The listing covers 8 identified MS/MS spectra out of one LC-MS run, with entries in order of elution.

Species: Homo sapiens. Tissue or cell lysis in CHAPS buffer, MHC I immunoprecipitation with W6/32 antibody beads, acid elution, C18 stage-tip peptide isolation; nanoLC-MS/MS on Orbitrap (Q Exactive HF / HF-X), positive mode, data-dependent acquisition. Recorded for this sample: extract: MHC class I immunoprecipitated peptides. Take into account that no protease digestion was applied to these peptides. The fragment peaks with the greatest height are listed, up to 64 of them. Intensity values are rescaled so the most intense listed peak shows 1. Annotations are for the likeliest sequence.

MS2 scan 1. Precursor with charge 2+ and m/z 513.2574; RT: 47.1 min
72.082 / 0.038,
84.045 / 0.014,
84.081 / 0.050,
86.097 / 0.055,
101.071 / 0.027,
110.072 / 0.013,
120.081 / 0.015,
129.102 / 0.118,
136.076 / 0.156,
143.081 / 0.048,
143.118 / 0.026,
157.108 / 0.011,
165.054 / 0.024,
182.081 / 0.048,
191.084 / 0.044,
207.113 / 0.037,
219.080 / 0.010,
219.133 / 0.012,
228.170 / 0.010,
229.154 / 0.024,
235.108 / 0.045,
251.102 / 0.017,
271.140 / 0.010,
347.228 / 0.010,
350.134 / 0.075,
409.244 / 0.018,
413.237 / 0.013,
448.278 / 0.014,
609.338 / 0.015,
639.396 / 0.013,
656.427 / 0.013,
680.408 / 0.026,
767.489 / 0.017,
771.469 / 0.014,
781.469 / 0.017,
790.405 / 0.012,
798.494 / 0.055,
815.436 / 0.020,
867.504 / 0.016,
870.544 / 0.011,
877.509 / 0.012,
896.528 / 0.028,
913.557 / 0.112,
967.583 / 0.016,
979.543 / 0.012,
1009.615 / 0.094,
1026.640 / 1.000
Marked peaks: 182.081 y1 +Y; 409.244 y3 +KV; 219.080 b2 +SM; 790.405 y7-NH3; 191.084 a2; 72.082 immonium V; 84.045 immonium Q-NH3; 84.081 immonium K-NH3; 101.071 immonium Q; 136.076 immonium Y
Peptide call: SMQNGVKVY
Est. probability: 90%

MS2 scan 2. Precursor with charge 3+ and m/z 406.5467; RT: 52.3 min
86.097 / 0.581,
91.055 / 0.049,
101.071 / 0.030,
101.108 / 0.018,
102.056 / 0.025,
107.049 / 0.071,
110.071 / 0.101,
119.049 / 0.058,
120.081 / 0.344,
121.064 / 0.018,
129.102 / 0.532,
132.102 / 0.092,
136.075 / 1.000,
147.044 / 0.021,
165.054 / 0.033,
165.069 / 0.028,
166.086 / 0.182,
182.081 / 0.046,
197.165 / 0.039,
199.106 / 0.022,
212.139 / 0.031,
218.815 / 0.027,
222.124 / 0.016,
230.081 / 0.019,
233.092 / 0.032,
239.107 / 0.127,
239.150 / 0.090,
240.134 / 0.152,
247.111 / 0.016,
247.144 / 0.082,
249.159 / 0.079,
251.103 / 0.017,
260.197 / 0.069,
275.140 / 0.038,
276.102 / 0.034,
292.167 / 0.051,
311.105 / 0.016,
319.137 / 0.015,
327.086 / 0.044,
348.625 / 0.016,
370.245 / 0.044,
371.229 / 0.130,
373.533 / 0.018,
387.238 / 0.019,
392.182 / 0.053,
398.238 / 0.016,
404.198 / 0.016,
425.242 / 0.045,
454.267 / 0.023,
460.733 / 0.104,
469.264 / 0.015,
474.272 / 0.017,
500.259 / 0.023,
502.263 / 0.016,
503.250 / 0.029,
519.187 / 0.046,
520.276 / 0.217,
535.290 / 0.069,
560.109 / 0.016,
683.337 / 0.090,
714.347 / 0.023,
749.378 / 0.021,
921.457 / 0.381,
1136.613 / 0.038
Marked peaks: 132.102 y1 +I; 260.197 y2 +K; 535.290 y4 +M(ox)Q; 292.167 b2 +KY; 520.276 b4 +LD; 683.337 b5 +Y; 370.245 y3-H2O; 371.229 y3-NH3; 749.378 y6-CH4SO; 275.140 b2-NH3; 387.238 b3-H2O; 502.263 b4-H2O; 503.250 b4-NH3; 101.108 a1; 276.102 M(ox)Q internal; 311.105 YM(ox) internal; 392.182 YLD internal; 404.198 M(ox)QK internal; 86.097 immonium L/I; 101.071 immonium Q; 136.075 immonium Y
Peptide call: KYLDYM(ox)QKI
Est. probability: 99%

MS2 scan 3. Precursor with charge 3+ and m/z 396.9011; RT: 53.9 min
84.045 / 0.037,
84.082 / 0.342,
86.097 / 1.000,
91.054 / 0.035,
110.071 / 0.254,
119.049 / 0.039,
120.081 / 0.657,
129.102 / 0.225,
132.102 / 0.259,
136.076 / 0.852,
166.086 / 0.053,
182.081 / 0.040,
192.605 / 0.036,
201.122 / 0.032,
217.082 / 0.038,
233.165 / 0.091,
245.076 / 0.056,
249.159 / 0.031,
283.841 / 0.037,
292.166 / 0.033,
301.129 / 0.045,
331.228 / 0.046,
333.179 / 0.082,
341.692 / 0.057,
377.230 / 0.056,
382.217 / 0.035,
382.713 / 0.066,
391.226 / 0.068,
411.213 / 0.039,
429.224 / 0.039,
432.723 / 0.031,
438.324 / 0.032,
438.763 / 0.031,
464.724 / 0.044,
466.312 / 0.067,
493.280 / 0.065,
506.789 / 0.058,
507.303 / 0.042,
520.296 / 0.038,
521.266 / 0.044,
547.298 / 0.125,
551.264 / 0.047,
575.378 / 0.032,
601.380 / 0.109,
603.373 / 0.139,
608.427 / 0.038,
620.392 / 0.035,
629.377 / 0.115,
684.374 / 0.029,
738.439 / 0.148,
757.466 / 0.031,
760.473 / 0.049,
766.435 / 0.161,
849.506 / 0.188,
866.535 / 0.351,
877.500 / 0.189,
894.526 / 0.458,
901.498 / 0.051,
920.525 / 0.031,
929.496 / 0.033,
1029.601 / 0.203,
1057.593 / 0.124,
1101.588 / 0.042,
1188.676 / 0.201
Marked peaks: 132.102 y1 +I; 760.473 y6; 292.166 b2 +KY; 429.224 b3 +H; 341.692 b5^2+ +PR; 391.226 b6^2+ +V; 894.526 b7 +L; 1057.593 b8 +Y; 411.213 b3-H2O; 333.179 b5-NH3^2+; 382.217 b6-H2O^2+; 382.713 b6-NH3^2+; 877.500 b7-NH3; 438.763 b7-H2O^2+; 520.296 b8-H2O^2+; 866.535 a7; 1029.601 a8; 301.129 YH internal; 466.312 PRVL internal; 629.377 PRVLY internal; 84.082 immonium K-NH3; 86.097 immonium L/I; 110.071 immonium H; 136.076 immonium Y
Peptide call: KYHPRVLYI
Est. probability: 99%

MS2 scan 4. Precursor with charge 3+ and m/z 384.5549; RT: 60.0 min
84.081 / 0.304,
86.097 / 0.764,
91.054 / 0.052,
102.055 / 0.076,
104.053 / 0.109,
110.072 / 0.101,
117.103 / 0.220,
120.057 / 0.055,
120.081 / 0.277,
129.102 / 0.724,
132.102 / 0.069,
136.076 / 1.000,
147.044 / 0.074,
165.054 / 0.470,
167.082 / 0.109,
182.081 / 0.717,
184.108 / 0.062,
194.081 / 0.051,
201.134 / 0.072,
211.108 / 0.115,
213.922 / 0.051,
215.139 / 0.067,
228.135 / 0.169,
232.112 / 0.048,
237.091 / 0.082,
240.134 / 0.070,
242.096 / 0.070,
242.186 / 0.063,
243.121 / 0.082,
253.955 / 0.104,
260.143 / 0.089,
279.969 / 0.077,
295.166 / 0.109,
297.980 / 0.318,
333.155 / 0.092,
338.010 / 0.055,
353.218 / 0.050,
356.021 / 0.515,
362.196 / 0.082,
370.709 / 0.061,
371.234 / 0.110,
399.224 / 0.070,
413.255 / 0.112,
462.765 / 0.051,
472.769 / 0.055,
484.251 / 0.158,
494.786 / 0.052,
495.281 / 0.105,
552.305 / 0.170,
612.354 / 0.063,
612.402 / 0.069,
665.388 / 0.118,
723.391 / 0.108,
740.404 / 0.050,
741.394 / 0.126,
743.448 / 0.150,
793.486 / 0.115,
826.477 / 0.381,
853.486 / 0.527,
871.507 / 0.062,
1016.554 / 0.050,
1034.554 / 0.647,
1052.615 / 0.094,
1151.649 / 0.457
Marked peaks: 182.081 y1 +Y; 295.166 y2 +L; 552.305 y4 +KE; 665.388 y5 +I; 793.486 y6 +K; 462.765 y7^2+ +M; 228.135 b2 +VQ; 211.108 b2-NH3; 1151.649 parent; 84.081 immonium K-NH3; 86.097 immonium L/I; 102.055 immonium E; 104.053 immonium M; 136.076 immonium Y
Peptide call: VQMKIKELY
Est. probability: 99%

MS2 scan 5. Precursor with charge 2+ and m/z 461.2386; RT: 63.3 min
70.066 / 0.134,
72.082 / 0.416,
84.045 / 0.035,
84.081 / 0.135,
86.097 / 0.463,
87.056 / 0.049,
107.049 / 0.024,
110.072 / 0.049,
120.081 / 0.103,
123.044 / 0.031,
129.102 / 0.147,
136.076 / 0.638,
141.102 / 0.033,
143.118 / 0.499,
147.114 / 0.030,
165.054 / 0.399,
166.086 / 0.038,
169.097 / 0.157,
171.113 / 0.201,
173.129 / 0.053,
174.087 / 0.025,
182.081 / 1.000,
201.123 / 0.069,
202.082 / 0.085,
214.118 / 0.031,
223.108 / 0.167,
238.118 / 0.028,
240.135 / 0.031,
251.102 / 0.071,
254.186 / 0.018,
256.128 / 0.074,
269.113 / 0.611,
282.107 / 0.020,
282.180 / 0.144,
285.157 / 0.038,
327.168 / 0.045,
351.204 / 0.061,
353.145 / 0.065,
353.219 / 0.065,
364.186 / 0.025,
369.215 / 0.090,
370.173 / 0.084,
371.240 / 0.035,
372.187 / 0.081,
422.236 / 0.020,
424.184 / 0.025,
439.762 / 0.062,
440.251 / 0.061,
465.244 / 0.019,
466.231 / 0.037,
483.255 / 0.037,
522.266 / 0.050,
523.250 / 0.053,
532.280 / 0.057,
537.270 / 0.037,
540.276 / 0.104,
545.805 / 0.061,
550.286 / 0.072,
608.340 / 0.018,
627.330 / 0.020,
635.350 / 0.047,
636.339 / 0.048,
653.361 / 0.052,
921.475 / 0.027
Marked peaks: 182.081 y1 +Y; 269.113 y2 +S; 550.286 y5 +PAL; 171.113 b2 +AV; 285.157 b3 +N; 372.187 b4 +S; 540.276 b6 +PA; 653.361 b7 +L; 251.102 y2-H2O; 364.186 y3-H2O; 532.280 y5-H2O; 522.266 b6-H2O; 523.250 b6-NH3; 635.350 b7-H2O; 636.339 b7-NH3; 143.118 a2; 141.102 PA-CO internal; 169.097 PA internal; 173.129 LS-CO internal; 174.087 NS-CO internal; 201.123 LS internal; 202.082 NS internal; 214.118 VN internal; 238.118 SPA-H2O internal; 256.128 SPA internal; 282.180 PAL internal; 369.215 SPAL internal; 370.173 NSPA internal; 70.066 immonium P; 72.082 immonium V; 86.097 immonium L/I; 87.056 immonium N; 136.076 immonium Y
Peptide call: AVNSPALSY
Est. probability: 99%

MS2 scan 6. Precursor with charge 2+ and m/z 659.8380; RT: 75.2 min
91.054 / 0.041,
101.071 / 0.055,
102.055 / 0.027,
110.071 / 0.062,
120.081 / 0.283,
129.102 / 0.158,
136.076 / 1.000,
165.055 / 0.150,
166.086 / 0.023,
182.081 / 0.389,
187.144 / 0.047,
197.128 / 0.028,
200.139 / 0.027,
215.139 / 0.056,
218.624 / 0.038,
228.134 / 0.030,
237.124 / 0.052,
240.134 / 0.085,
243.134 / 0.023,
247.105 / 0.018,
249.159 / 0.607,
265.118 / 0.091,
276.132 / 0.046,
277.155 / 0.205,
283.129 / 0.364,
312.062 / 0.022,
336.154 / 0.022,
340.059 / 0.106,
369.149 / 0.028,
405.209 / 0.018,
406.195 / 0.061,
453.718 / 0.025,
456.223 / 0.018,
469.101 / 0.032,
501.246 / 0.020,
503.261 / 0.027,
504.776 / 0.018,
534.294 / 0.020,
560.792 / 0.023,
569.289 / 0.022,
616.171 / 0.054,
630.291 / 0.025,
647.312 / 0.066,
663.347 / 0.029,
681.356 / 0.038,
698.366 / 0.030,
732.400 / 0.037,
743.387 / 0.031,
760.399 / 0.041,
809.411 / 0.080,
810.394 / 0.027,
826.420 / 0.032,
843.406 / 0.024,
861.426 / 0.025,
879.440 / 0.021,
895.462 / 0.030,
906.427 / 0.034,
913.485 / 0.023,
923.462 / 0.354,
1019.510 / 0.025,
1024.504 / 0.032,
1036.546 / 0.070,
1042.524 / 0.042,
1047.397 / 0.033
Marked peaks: 182.081 y1 +Y; 283.129 y2 +T; 913.485 y7; 1042.524 y8 +E; 277.155 b2 +YL; 406.195 b3 +E; 534.294 b4 +K; 681.356 b5 +F; 809.411 b6 +Q; 405.209 b6^2+; 923.462 b7 +N; 1036.546 b8 +L; 265.118 y2-H2O; 895.462 y7-H2O; 1024.504 y8-H2O; 663.347 b5-H2O; 906.427 b7-NH3; 453.718 b7-NH3^2+; 1019.510 b8-NH3; 560.792 b9-NH3^2+; 249.159 a2; 187.144 LT-CO internal; 197.128 LT-H2O internal; 200.139 NL-CO internal; 215.139 LT internal; 228.134 NL internal; 243.134 LE internal; 276.132 FQ internal; 503.261 FQNL internal; 101.071 immonium Q; 102.055 immonium E; 120.081 immonium F; 136.076 immonium Y
Peptide call: YLEKFQNLTY
Est. probability: 99%

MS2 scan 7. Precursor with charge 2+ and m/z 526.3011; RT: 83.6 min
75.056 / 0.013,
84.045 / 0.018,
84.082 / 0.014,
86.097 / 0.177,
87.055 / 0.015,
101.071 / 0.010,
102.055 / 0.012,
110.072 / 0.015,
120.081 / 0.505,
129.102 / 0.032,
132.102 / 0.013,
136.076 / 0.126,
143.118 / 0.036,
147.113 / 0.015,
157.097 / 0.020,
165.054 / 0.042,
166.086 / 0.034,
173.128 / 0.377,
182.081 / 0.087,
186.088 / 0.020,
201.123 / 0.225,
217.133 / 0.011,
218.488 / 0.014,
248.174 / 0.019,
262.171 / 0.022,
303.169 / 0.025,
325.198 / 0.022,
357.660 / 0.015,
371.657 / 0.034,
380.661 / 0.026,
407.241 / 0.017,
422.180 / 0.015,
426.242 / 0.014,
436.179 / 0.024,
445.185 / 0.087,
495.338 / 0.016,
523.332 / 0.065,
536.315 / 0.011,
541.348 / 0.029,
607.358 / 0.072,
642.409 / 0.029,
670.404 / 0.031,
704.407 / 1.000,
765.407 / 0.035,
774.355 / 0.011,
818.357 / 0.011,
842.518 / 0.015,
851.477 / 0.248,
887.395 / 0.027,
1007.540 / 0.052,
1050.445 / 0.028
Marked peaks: 182.081 y1 +Y; 536.315 y4 +RVV; 607.358 y5 +A; 704.407 y6 +P; 851.477 y7 +F; 426.242 y7^2+; 201.123 b2 +SL; 173.128 a2; 325.198 PAR internal; 523.332 PARVV internal; 86.097 immonium L/I; 120.081 immonium F; 136.076 immonium Y
Peptide call: SLFPARVVY
Est. probability: 99%

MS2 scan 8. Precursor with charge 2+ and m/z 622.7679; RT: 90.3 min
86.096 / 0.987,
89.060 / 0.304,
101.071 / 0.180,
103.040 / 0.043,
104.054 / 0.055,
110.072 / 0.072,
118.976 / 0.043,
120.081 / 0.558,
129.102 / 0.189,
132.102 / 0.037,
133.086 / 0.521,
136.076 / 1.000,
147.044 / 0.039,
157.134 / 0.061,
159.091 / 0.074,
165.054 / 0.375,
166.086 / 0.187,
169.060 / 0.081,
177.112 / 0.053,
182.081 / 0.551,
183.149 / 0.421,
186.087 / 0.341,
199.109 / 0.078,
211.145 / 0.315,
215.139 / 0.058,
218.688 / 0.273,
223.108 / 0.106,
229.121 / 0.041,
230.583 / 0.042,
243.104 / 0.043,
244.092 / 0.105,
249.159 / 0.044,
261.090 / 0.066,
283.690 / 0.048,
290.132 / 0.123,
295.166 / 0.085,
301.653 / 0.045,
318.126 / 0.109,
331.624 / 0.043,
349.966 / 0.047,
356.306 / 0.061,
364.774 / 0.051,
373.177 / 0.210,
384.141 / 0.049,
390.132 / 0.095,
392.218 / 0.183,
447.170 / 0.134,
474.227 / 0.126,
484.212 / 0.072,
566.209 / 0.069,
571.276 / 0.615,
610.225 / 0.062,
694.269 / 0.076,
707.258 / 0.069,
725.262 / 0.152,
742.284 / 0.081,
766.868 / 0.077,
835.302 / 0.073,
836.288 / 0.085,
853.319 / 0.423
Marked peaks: 182.081 y1 +Y; 295.166 y2 +L; 392.218 y3 +P; 318.126 b2 +WM; 447.170 b3 +E; 725.262 b5 +YD; 853.319 b6 +Q; 835.302 b6-H2O; 836.288 b6-NH3; 290.132 a2; 86.096 immonium L/I; 101.071 immonium Q; 104.054 immonium M; 136.076 immonium Y; 159.091 immonium W
Peptide call: WMEYDQPLY
Est. probability: 99%